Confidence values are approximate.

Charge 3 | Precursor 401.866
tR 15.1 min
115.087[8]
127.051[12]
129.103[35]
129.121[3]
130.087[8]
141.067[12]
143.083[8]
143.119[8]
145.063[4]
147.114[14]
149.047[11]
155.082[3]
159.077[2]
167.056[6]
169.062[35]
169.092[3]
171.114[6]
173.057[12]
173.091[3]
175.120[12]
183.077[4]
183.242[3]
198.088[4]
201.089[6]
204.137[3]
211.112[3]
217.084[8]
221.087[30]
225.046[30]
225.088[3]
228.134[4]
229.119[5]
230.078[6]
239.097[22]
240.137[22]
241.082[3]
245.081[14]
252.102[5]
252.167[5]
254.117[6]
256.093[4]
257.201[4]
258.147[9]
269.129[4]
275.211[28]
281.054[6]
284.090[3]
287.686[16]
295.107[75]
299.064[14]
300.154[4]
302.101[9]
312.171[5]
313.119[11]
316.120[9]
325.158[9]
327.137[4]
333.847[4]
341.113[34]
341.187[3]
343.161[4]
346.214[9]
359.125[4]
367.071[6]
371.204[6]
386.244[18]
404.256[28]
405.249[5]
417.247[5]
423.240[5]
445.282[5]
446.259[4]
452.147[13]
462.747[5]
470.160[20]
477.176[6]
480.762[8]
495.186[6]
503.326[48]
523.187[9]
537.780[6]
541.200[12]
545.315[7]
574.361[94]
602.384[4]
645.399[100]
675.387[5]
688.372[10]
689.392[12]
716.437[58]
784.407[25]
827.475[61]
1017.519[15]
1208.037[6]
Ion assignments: int AA-CO = 115.087, y1-H2O = 129.103, y1-NH3 = 130.087, int AA = 143.083, int AV-CO = 143.119, int GD-CO = 145.063, y1 = 147.114, a2 = 159.077, b2-H2O = 169.062, int AV = 171.114, int GD = 173.057, int EA-H2O = 183.077, int EA = 201.089, int VE-H2O = 211.112, int DE-CO = 217.084, int VE = 229.119, int GGD = 230.078, int EK-H2O = 240.137, int DE = 245.081, y4^2 = 252.167, y2-H2O = 257.201, int EK = 258.147, y2 = 275.211, int GDE-H2O = 284.090, y5^2 = 287.686, int GDE = 302.101, int DEA = 316.120, b4-H2O = 341.113, b4 = 359.125, y3-H2O = 386.244, y3 = 404.256, y8^2 = 423.240, b5-H2O = 470.160, y9^2 = 480.762, y4 = 503.326, y11^2 = 537.780, b6-H2O = 541.200, y5 = 574.361, y6 = 645.399, y7 = 716.437, y8-H2O = 827.475, y10 = 1017.519
Peptide: EGGDEAAAVEKK
Confidence: 0.99
Chemical formula: C49H82N14O21
Monoisotopic mass: 1202.5779 Da
Cleavages seen: 11 of 11
Protein: A-kinase anchor protein 200 (Akap200, Q9VLL3)
Residues: 52-63

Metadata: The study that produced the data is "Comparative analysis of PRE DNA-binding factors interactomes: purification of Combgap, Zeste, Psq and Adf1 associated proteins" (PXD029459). The sample was prepared from Drosophila melanogaster. The sample: strain: S2 cells; material: nuclear extract; extract: immunoprecipitation eluate. The proteins underwent trypsin digestion. The mass spectrometer used for acquisition was Orbitrap Fusion Lumos.